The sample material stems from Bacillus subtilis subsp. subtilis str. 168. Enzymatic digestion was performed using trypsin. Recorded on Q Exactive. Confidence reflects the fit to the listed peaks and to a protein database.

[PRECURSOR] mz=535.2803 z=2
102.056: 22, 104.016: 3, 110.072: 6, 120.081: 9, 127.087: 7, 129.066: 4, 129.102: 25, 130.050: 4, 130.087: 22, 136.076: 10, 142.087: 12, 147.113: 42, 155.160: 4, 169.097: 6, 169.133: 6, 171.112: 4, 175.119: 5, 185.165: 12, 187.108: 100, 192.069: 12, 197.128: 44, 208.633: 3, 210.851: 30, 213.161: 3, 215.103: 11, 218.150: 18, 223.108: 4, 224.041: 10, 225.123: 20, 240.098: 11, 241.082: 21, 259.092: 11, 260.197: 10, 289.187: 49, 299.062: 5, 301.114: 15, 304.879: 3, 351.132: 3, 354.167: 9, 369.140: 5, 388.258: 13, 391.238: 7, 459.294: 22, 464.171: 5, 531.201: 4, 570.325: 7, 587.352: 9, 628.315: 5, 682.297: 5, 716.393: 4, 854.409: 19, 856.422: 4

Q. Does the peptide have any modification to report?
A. Yes. The peptide carries the following: cyclisation to pyroglutamate on the N-terminus.

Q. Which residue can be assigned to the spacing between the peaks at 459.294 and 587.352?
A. That is a gap of 128.058, so it matches glutamine (Q) (residue mass 128.059).

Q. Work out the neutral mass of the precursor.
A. 1068.546 Da, i.e. (m/z − 1.00728) × 2.

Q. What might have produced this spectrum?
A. [Gln->pyro-Glu]-QLEEQAVAAK
Match confidence: 99%

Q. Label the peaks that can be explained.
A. y1 +K = 147.113, y2 +A = 218.150, y3 +A = 289.187, y4 +V = 388.258, y5 +A = 459.294, y6 +Q = 587.352, y7 +E = 716.393, b2 +[Gln->pyro-Glu]-QL = 225.123, b3 +E = 354.167, b6 +EQA = 682.297, y1-H2O = 129.102, y1-NH3 = 130.087, y6-NH3 = 570.325, a2 = 197.128, imm(E) = 102.056

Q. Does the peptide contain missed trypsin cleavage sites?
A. No, none.

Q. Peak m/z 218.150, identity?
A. The ion y2 accounts for m/z 218.150: the last 2 residues (AK), charge 1+.